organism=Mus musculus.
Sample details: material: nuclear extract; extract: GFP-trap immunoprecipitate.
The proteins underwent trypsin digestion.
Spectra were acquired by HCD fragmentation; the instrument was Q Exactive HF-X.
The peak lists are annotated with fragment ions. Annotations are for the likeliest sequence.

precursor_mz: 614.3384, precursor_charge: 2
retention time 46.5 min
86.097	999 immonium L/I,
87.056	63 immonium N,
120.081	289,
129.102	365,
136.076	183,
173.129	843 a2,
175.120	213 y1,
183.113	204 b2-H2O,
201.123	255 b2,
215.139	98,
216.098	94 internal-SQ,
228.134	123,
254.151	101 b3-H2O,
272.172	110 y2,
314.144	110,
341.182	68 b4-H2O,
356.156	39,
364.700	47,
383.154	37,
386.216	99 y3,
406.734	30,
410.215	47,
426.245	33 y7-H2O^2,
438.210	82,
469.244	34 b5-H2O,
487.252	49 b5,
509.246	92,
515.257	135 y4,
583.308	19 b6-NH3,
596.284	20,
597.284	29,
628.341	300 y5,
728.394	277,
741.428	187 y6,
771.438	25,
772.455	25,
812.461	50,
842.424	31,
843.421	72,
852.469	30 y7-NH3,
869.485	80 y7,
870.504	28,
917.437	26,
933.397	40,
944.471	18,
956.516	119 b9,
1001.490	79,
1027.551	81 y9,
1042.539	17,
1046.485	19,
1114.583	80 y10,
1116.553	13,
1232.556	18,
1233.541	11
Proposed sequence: ISASQIIENPR
Confidence: very strong
PTMs: none; Formula: C52H90N16O18; Theoretical neutral mass: 1226.6619 Da; Mass error: +0.3 ppm; Explained intensity: 64%; Cleavages seen: 9 of 10; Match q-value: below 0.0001; Precursor neutral mass: 1226.662 Da; Order not fixed by the main ion series: A3-S4